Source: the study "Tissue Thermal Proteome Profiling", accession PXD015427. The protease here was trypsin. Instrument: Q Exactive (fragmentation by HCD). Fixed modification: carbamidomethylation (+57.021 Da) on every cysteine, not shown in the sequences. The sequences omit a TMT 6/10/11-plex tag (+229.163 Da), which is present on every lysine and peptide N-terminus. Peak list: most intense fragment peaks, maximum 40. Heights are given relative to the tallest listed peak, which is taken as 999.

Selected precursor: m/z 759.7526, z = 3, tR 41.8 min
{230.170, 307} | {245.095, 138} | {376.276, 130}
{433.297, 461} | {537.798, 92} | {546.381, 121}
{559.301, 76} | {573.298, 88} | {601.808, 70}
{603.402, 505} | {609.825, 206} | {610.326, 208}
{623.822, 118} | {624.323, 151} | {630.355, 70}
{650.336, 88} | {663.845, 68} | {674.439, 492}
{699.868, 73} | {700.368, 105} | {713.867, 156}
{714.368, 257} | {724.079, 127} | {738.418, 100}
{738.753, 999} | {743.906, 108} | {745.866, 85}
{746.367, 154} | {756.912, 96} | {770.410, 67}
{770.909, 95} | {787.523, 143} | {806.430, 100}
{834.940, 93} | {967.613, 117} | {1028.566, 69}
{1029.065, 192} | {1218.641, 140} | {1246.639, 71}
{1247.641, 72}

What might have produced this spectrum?
NFRPGTENTPM(ox)IAGLGK, probability 99%

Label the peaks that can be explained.
376.276: y1
433.297: y2
546.381: y3
603.402: y4
674.439: y5
787.523: y6
573.298: b8^2
1246.639: b9
623.822: b9^2
745.866: b11^2
967.613: y8-CH4SO
630.355: b3-NH3
1218.641: a9
738.418: precursor-CH4SO^3
230.170: tag ion
624.323: b9^2+i
1247.641: b9+i

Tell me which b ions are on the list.
b8, b9 and b11.